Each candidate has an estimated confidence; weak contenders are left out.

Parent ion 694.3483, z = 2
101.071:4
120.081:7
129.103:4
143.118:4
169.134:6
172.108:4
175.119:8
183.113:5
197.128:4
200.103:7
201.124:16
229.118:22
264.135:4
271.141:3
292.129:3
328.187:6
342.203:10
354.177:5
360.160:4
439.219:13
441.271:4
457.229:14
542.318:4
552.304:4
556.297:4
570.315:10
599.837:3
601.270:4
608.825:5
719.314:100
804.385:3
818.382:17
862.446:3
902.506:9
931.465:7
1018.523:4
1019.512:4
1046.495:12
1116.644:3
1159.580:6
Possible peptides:
  EVLDLVPASC[+57.0215]ER - firm, 99%
Formula: C58H98N16O21S
Calculated monoisotopic mass: 1386.6813 Da
Error: +0.5 ppm
Bonds covered: 6 of 11
Observed mass: 1386.682 Da
Order not shown by the fragments: E1-V2, P7-E11
Ion assignments:
- y1 +R, 175.119
- y6, 719.314
- y6 2+, 360.160
- y7 +V, 818.382
- y8 +L, 931.465
- y9 +D, 1046.495
- y10 +L, 1159.580
- b2 +EV, 229.118
- b3 +L, 342.203
- b4 +D, 457.229
- b5 +L, 570.315
- b4-H2O, 439.219
- b5-H2O, 552.304
- a2, 201.124
- a5, 542.318
- VP-CO internal, 169.134
- VP internal, 197.128
- VLD internal, 328.187
- VLDL internal, 441.271

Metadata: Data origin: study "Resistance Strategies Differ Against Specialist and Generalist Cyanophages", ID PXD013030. The study examines how naturally resistant marine Synechococcus cyanobacteria resist infection by specialist and generalist cyanophages, and whether resistance acts outside the cell (blocking entry) or inside it (arrest during infection). Proteomics was run on cyanobacterial cultures infected with cyanophages, plus an uninfected culture. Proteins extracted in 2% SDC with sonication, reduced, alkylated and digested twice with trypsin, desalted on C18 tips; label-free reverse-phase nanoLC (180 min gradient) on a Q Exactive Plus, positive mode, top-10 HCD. Recorded for this sample: organism: Synechococcus; treatment: cyanophage infection. Digested with trypsin. Peptides were fragmented with HCD.